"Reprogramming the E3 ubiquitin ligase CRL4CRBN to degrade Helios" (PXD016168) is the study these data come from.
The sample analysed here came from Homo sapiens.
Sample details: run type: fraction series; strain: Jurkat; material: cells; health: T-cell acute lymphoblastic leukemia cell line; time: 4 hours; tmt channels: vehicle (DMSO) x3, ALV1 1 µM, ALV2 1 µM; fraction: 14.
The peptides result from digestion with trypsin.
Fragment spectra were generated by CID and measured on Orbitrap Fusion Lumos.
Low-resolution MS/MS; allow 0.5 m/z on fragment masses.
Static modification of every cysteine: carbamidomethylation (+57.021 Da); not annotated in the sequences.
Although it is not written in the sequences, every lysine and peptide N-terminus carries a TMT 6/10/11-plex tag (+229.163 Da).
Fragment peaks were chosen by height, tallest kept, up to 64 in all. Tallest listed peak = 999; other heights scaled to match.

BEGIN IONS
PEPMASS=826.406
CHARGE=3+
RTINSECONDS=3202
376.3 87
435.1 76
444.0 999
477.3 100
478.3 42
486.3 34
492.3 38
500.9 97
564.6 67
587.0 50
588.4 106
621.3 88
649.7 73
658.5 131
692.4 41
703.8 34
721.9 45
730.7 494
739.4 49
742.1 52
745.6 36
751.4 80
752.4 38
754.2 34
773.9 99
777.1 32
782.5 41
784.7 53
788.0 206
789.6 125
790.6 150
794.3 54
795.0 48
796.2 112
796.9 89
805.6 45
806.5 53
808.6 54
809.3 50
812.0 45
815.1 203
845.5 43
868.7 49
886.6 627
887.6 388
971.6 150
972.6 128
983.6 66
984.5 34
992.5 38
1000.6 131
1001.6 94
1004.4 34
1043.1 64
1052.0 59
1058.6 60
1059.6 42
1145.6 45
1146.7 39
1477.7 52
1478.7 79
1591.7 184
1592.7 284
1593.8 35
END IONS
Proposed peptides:
1) SGDVYGYSSCTANPPSQTK - 99%
Calculated mass: 2476.1946 Da
Intensity explained: 64%
Protein match: Coiled-coil domain-containing protein 71 (CCDC71, Q8IV32)
Location: 67-85
Species: Homo sapiens
Neutral mass: 2476.196 Da
Residues the ladder does not order: S1-V4, S16-Q17
Peak assignments: y1 = 376.3 | y6^2+ = 444.0 | y2 = 477.3 | y2 isotope = 478.3 | y7^2+ = 500.9 | y9^2+ = 587.0 | b4 = 588.4 | y4 = 692.4 | b11^2+ = 703.8 | b12-H2O^2+ = 730.7 | b12^2+ = 739.4 | b5 = 751.4 | b5 isotope = 752.4 | y12^2+ = 754.2 | y5 = 789.6 | b13^2+ = 796.2 | b6 = 808.6 | y6-H2O = 868.7 | y6 = 886.6 | y6 isotope = 887.6 | b7 = 971.6 | y7-NH3 = 983.6 | y7-NH3 isotope = 984.5 | y7 = 1000.6 | y7 isotope = 1001.6 | b8 = 1058.6 | b8 isotope = 1059.6 | b9 = 1145.6 | b9 isotope = 1146.7 | b12 = 1477.7 | b13 = 1591.7